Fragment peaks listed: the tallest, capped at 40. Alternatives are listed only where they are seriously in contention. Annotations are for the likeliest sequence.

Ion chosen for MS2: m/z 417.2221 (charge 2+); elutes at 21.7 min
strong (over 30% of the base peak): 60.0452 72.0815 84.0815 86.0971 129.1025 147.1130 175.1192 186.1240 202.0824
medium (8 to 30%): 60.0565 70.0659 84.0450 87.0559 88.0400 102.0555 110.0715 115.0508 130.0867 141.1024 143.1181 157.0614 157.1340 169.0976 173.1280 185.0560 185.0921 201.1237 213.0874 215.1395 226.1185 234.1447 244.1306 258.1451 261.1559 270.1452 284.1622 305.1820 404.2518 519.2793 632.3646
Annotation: 147.1130 = y1, 234.1447 = y2, 305.1820 = y3, 404.2518 = y4, 519.2793 = y5, 632.3646 = y6, 202.0824 = b2, 129.1025 = y1-H2O, 130.0867 = y1-NH3, 185.0560 = b2-NH3, 60.0452 = a1, 258.1451 = internal VAS, 72.0815 = imm(V), 84.0815 = imm(K-NH3), 86.0971 = imm(L/I), 87.0559 = imm(N), 88.0400 = imm(D)
Candidate: SNLDVASK
Confidence in the match: 0.99
Modifications: none
Formula: C34H60N10O14
Matched intensity: 57%
Bonds covered: 6 of 7
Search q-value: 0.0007
Taxon: Caenorhabditis elegans
Neutral mass: 832.430 Da
Residues whose order the peaks leave open: S1-N2

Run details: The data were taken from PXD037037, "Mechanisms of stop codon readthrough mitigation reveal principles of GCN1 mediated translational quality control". Species listed for the study: Caenorhabditis elegans and Homo sapiens. Proteins were proteolysed with trypsin. The peptide ions were fragmented by HCD; the mass spectrometer was Q Exactive HF.